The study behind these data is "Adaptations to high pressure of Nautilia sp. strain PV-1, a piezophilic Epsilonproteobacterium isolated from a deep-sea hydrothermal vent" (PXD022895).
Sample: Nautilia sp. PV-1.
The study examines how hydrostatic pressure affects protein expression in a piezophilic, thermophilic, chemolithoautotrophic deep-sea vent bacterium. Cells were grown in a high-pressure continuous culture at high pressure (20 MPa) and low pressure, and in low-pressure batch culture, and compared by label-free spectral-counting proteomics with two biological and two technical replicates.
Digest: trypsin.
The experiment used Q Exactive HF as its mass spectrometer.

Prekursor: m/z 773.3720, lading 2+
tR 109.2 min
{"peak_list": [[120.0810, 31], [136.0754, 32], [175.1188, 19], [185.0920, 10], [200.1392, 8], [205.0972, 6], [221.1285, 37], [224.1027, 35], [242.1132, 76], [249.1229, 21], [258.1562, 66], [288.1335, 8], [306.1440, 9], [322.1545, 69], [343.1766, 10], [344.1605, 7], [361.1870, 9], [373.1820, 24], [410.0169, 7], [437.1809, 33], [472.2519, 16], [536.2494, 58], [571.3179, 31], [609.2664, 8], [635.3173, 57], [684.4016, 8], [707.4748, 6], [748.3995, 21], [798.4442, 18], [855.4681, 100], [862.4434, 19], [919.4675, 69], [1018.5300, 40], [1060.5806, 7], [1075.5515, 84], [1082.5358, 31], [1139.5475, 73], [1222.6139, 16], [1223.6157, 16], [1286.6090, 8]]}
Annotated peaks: y1 +R at 175.1188; y2 +M[+15.9949] at 322.1545; y3 +D at 437.1809; y4 +V at 536.2494; y5 +V at 635.3173; y6 +L at 748.3995; y7 +N at 862.4434; y8 +G at 919.4675; y9 +Y at 1082.5358; y10 +G at 1139.5475; y11 +F at 1286.6090; y2-CH4SO at 258.1562; y3-CH4SO at 373.1820; y4-CH4SO at 472.2519; y5-CH4SO at 571.3179; y6-CH4SO at 684.4016; y7-CH4SO at 798.4442; y8-CH4SO at 855.4681; y9-CH4SO at 1018.5300; y10-CH4SO at 1075.5515; y11-CH4SO at 1222.6139; b3-H2O at 242.1132; b6-H2O at 609.2664; int FG at 205.0972; int TF-CO at 221.1285; int TF at 249.1229; int TFG-H2O at 288.1335; int TFG at 306.1440; F immonium at 120.0810; Y immonium at 136.0754; y11-CH4SO isotope at 1223.6157
Assignment: GTTFGYGNLVVDM[+15.9949]R - very strong
Mods: oxidation on M13
Formula: C67H104N18O22S
Calculated mass: 1544.7293 Da
Share of listed intensity explained: 92%
Backbone bonds with an ion: 11 of 13
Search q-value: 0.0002
Residues whose order the peaks leave open: G1-T3